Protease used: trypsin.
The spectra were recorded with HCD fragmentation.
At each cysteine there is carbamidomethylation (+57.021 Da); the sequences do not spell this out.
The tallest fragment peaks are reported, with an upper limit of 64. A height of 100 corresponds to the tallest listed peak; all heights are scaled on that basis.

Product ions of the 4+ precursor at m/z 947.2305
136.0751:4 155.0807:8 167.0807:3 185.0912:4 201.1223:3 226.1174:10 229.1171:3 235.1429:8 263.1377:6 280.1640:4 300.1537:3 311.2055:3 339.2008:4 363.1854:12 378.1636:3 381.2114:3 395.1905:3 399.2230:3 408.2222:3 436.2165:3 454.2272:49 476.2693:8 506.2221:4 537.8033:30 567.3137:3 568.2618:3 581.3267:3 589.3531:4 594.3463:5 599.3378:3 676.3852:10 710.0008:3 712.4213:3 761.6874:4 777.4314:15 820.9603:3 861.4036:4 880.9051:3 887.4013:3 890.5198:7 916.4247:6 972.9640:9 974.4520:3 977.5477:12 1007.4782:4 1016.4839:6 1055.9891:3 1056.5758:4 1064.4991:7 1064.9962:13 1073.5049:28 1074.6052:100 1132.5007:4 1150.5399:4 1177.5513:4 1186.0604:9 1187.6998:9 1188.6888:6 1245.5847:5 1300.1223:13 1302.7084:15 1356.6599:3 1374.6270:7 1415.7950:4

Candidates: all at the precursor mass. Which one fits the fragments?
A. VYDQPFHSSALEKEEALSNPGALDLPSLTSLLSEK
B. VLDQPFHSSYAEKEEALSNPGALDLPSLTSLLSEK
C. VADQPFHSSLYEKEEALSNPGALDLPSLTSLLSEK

A fits best.

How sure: 0.99
Annotated peaks:
363.1854: y3
476.2693: y4
589.3531: y5
676.3852: y6
777.4314: y7
890.5198: y8
977.5477: y9
1074.6052: y10
537.8033: y10(2+)
594.3463: y11(2+)
1302.7084: y12
1415.7950: y13
820.9603: y16(2+)
263.1377: b2
378.1636: b3
506.2221: b4
887.4013: b7
1132.5007: b10
1245.5847: b11
1374.6270: b12
880.9051: b15(2+)
916.4247: b16(2+)
972.9640: b17(2+)
1016.4839: b18(2+)
1073.5049: b19(2+)
1150.5399: b21(2+)
1186.0604: b22(2+)
1300.1223: b24(2+)
1356.6599: b25(2+)
1007.4782: b18-18(2+)
1064.4991: b19-18(2+)
1064.9962: b19-17(2+)
1177.5513: b22-17(2+)
235.1429: a2
155.0807: int. PG
167.0807: int. PS-18
185.0912: int. PS
201.1223: int. LS
226.1174: int. QP
229.1171: int. LD
300.1537: int. ALD
339.2008: int. PGAL
399.2230: int. PSLT
454.2272: int. PGALD
567.3137: int. PGALDL
599.3378: int. PSLTSL
136.0751: immonium Y